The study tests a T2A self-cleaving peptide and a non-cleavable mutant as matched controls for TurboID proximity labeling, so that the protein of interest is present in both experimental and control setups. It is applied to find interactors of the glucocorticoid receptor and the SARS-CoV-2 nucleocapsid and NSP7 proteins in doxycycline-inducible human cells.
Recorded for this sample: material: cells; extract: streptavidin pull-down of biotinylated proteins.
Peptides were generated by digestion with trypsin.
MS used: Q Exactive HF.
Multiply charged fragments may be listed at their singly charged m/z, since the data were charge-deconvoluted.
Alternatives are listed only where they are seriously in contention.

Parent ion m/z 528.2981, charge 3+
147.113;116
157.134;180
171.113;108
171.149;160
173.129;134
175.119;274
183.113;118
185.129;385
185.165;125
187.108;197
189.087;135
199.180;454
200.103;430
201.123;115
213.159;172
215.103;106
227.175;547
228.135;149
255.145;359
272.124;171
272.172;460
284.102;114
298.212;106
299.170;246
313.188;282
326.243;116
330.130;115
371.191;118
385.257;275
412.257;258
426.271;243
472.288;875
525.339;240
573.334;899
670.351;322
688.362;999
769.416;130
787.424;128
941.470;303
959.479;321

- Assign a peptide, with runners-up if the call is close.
  ILAQVVGDVDTSLPR
Estimated confidence: 0.99
Runners-up: n/a

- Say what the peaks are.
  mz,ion
175.119,y1 +R
272.172,y2 +P
385.257,y3 +L
472.288,y4 +S
573.334,y5 +T
688.362,y6 +D
787.424,y7 +V
959.479,y9 +GD
227.175,b2 +IL
298.212,b3 +A
426.271,b4 +Q
525.339,b5 +V
255.145,y2-17
228.135,y4-17^2
670.351,y6-18
769.416,y7-18
941.470,y9-18
199.180,a2
157.134,int(LA-28)
173.129,int(SL-28)
183.113,int(SL-18)
185.129,int(LA)
187.108,int(DV-28)
189.087,int(TS)
200.103,int(AQ)
201.123,int(SL)
215.103,int(DV)
272.124,int(VGD)
299.170,int(AQV)
313.188,int(LAQ)
330.130,int(DVD)
371.191,int(VVGD)
412.257,int(LAQV)